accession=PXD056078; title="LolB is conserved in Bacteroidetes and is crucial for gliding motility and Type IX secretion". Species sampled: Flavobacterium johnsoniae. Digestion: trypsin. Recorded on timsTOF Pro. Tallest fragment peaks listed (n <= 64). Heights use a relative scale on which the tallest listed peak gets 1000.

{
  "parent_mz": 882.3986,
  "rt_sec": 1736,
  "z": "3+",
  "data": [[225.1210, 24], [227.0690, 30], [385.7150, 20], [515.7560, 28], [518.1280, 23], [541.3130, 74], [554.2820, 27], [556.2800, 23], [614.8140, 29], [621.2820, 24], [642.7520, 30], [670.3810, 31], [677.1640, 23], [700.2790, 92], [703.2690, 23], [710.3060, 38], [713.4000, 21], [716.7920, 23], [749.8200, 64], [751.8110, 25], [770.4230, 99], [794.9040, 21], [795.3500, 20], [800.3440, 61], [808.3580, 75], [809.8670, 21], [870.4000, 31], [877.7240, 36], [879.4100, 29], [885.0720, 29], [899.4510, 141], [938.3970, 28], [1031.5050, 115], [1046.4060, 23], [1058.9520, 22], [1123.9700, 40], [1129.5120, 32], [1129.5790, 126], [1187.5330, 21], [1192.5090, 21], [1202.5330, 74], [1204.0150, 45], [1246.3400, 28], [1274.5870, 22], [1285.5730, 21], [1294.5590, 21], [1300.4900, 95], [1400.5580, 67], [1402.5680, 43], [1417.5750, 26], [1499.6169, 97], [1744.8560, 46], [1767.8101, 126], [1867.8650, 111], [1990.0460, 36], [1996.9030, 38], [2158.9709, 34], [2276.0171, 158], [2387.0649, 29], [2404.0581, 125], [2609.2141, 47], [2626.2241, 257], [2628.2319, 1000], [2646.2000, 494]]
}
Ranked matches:
1. QLEDYEADHGC(+57.02)VVVMETQTGHVK - very likely
Theoretical neutral mass: 2644.1898 Da
Precursor mass error: -6.0 ppm
Intensity explained: 32%
Backbone bonds with an ion: 9 of 22
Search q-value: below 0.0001
Organism: Flavobacterium johnsoniae
Neutral mass: 2644.174 Da
Fragment matches:
y(8)+	899.4510
y(10)+	1129.5790
y(21)+	2404.0581
y(17)+	1867.8650
y(7)+	770.4230
b(13)-NH3+	1499.6169
b(11)-H2O+	1300.4900
b(12)-H2O++	700.2790
b(14)++	808.3580
y(21)++	1202.5330
y(5)+	541.3130
b(12)-NH3+	1400.5580
b(13)-H2O++	749.8200
y(18)+	1996.9030
y(20)-NH3++	1129.5120
y(21)-NH3+	2387.0649
y(11)++	614.8140
b(16)++	938.3970
y(9)++	515.7560
b(12)+	1417.5750
b(2)-NH3+	225.1210
y(10)-H2O++	556.2800
y(7)++	385.7150